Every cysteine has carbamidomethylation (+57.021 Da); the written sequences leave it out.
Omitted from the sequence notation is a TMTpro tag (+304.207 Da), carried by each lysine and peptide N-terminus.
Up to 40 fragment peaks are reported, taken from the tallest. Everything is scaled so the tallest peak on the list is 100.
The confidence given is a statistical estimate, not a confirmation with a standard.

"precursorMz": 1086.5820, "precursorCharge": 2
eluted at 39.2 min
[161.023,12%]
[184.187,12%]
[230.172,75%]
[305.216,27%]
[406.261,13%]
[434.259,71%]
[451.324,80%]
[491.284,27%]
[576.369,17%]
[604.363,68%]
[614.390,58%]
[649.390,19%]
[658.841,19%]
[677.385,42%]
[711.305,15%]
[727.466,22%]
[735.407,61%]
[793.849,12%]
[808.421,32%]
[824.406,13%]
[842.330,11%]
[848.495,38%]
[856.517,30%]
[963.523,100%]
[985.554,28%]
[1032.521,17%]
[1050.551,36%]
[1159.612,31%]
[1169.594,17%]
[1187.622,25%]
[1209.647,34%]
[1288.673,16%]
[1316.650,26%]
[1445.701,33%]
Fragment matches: 305.216 [whole tag], 406.261 [a1], 434.259 [b1], 451.324 [y1], 491.284 [b2], 576.369 [a3], 604.363 [b3], 614.390 [y2], 658.841 [b9++], 727.466 [y3], 735.407 [b4], 848.495 [b5], 856.517 [y4], 963.523 [b6], 985.554 [y5], 1032.521 [b7-H2O], 1050.551 [b7], 1159.612 [a8], 1169.594 [b8-H2O], 1187.622 [b8], 1209.647 [y7], 1316.650 [b9], 1445.701 [b10]
Potential peptides:
#1 EGLMLDSHEELYK 99%
Formula: C84[13C]14H156N18[15N]4O30S; Theoretical neutral mass: 2171.1430 Da; Precursor mass error: +3.0 ppm; Intensity explained: 77%; Cleavages seen: 12 of 12; Protein: Cytoplasmic dynein 1 heavy chain 1 (Dync1h1, Q9JHU4); Residues: 3038-3050; Species: Mus musculus

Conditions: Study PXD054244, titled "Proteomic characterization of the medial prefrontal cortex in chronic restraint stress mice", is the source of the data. Species: Mus musculus. Conditions of this sample: material: medial prefrontal cortex. The peptides come from proteins digested with trypsin. The instrument in this experiment was Orbitrap Fusion Lumos.